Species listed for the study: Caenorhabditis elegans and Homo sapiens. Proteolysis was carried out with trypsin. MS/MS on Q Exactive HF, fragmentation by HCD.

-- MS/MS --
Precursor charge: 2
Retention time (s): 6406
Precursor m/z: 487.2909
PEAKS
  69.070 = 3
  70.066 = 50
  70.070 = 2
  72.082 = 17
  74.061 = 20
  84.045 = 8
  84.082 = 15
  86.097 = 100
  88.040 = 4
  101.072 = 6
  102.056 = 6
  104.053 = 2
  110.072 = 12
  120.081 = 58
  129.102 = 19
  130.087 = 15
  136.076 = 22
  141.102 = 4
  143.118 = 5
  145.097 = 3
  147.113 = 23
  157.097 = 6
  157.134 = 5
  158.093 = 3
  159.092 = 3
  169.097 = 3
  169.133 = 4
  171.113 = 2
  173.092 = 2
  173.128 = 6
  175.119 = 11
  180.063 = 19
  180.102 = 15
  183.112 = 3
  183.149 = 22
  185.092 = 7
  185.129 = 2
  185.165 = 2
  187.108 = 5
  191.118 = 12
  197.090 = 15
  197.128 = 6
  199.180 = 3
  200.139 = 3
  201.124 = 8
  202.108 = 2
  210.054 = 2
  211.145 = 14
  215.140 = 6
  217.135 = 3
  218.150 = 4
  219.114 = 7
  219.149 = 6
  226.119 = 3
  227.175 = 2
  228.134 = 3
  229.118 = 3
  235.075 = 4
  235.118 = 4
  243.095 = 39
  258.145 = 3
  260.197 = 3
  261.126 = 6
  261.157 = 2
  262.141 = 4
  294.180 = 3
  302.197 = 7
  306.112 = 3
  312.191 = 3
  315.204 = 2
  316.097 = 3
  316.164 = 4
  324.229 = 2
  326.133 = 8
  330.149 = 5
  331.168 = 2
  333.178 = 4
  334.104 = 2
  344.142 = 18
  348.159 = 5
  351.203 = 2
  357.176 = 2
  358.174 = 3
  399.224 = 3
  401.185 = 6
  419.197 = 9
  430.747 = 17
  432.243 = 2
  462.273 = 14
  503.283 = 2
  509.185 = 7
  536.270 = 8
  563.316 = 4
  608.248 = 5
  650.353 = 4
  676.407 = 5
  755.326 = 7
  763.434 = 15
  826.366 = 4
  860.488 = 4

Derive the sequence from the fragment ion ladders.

Since the precursor at m/z 487.2909 has charge 2+, its neutral mass is 972.567 Da.

From a start of water plus a proton (19.018), the y ions read from the C-terminal end:
y1 147.113: +128.095 = K
y2 218.150: +71.037 = A
y4 462.273: +244.123 = possibly F + P, or L/I + M
y5 563.316: +101.043 = T
y6 676.407: +113.091 = L/I
y7 763.434: +87.027 = S
y8 860.488: +97.054 = P
From the final y ion to the full peptide (MH+): 113.09 = L/I

Partial sequence: LPSLT(244.123 Da)AK. Any L could be I.

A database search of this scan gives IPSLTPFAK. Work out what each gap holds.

PF weighs 244.121, for the gap of 244.123.
Its calculated mass is 972.564 Da, and the precursor gives 972.567.

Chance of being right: 0.99
Marked peaks:
m/z 147.113: y1 +K
m/z 218.150: y2 +A
m/z 462.273: y4 +PF
m/z 563.316: y5 +T
m/z 676.407: y6 +L
m/z 763.434: y7 +S
m/z 860.488: y8 +P
m/z 430.747: y8++
m/z 211.145: b2 +IP
m/z 129.102: y1-H2O
m/z 130.087: y1-NH3
m/z 200.139: y2-H2O
m/z 201.124: y2-NH3
m/z 183.149: a2
m/z 157.097: int. PS-CO
m/z 185.092: int. PS
m/z 191.118: int. FA-CO
m/z 197.128: int. LT-H2O
m/z 215.140: int. LT
m/z 219.114: int. FA
m/z 294.180: int. LTP-H2O
m/z 312.191: int. LTP
m/z 316.164: int. PFA
m/z 399.224: int. PSLT
m/z 70.066: immonium P
m/z 74.061: immonium T
m/z 84.082: immonium K-NH3
m/z 86.097: immonium L/I
m/z 120.081: immonium F